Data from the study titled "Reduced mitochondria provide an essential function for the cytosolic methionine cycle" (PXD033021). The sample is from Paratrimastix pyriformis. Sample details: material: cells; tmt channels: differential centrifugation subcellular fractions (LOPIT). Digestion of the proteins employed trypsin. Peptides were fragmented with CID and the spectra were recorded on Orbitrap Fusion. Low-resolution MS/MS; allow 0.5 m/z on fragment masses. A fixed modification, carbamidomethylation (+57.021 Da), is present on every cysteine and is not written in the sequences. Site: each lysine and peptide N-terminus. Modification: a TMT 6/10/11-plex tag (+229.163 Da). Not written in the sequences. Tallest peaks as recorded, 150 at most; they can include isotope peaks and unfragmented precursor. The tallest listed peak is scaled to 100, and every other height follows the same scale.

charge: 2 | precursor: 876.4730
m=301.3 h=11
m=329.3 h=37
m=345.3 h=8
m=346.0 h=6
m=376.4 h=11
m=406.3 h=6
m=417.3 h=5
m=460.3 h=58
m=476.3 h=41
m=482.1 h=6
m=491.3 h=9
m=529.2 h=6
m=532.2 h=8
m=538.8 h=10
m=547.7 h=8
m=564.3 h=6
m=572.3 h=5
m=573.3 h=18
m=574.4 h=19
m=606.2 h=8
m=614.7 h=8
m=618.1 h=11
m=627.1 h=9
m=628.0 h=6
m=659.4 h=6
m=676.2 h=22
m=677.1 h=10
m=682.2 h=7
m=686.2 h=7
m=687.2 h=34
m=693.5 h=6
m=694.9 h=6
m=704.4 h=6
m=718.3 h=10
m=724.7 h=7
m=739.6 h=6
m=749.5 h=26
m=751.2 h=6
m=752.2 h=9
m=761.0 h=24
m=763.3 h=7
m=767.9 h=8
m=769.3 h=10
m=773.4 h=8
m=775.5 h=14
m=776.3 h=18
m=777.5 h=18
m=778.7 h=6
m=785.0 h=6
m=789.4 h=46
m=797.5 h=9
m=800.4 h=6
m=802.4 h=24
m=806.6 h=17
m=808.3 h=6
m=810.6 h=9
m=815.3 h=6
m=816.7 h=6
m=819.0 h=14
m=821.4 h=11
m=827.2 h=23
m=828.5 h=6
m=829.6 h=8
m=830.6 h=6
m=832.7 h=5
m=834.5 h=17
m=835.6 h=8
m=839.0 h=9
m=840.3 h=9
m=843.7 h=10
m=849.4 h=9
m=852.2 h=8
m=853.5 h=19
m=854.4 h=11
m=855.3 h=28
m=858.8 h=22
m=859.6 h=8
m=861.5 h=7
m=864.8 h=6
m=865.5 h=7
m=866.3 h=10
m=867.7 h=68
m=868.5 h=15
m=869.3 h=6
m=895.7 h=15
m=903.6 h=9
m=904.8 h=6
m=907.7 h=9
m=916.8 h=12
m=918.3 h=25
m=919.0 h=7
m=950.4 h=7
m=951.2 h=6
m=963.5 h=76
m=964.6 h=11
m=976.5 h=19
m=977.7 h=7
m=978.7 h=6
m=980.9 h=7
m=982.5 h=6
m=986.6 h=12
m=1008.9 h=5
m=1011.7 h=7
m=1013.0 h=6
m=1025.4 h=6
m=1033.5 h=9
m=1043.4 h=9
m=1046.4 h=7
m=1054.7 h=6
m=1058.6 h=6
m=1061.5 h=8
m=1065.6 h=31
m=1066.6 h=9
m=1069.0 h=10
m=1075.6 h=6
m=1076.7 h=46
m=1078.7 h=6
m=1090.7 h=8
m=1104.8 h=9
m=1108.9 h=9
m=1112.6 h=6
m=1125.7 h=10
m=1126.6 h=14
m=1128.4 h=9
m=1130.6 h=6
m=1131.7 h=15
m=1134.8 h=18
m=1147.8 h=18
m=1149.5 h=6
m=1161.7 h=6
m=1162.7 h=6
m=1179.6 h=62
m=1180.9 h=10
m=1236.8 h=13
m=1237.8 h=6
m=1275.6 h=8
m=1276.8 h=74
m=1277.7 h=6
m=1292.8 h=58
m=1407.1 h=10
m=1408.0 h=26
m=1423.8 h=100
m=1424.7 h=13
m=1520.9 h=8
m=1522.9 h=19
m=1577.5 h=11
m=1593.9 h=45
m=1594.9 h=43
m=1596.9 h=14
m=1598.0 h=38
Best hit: VMLNFEIAEMLGR 0.99
PTMs: only the fixed ones | Molecular formula: C75[13C]4H131N18[15N]O21S2 | Calculated mass: 1750.9313 Da | Mass error: +0.1 ppm | Cleavages seen: 11 of 12 | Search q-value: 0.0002 | From protein: ABC3 transporter permease C-terminal domain-containing protein (PAPYR_3178, A0ABQ8UQ25) | Location: 178-190 | Measured neutral mass: 1750.931 Da
Fragment assignments: 345.3 -> y3 +LGR, 476.3 -> y4 +M, 676.2 -> y6 +AE, 789.4 -> y7 +I, 1065.6 -> y9 +FE, 1179.6 -> y10 +N, 1292.8 -> y11 +L, 1423.8 -> y12 +M, 329.3 -> b1 +V, 460.3 -> b2 +M, 573.3 -> b3 +L, 687.2 -> b4 +N, 834.5 -> b5 +F, 963.5 -> b6 +E, 1076.7 -> b7 +I, 1147.8 -> b8 +A, 1276.8 -> b9 +E, 1408.0 -> b10 +M, 1520.9 -> b11 +L, 1161.7 -> y10-H2O, 1275.6 -> y11-NH3, 1058.6 -> b7-H2O, 1130.6 -> b8-NH3, 301.3 -> a1, 806.6 -> a5, 867.7 -> p-H2O²⁺, 677.1 -> y6+i, 835.6 -> b5+i, 964.6 -> b6+i, 1066.6 -> y9+i, 1277.7 -> b9+i, 1424.7 -> y12+i